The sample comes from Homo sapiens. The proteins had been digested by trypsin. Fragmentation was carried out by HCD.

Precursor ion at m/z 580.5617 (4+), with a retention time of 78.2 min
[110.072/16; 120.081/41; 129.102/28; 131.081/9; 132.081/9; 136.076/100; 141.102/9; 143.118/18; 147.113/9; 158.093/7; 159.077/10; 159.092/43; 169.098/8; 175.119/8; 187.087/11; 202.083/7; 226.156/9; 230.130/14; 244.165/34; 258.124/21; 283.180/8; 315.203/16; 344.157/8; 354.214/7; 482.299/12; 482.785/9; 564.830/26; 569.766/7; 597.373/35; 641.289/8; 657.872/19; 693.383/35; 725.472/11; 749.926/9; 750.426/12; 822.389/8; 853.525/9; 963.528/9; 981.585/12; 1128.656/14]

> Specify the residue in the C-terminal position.
K = lysine.

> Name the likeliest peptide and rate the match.
ASQGISNYLAWFQQKPGKAPK
Reliability: 0.99

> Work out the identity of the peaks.
136.076 (Imm-Y), 159.092 (Imm-W), 120.081 (Imm-F), 693.383 (y12++), 597.373 (y6), 244.165 (y2), 129.102 (y1-H2O), 564.830 (y10++), 258.124 (int. AW), 657.872 (y11++), 315.203 (y3), 230.130 (int. AW-CO), 1128.656 (y10), 981.585 (y9), 750.426 (y13++ isotope), 725.472 (y7), 159.077 (b2), 141.102 (int. AP-CO), 853.525 (y8), 131.081 (a2), 482.785 (y9-NH3++), 147.113 (y1), 749.926 (y13++), 226.156 (y2-H2O), 344.157 (b4), 641.289 (b7-NH3), 169.098 (int. AP), 354.214 (int. QKP), 202.083 (int. SN)

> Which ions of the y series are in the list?
y1, y2, y3, y6, y7, y8, y9, y10, y11, y12 and y13.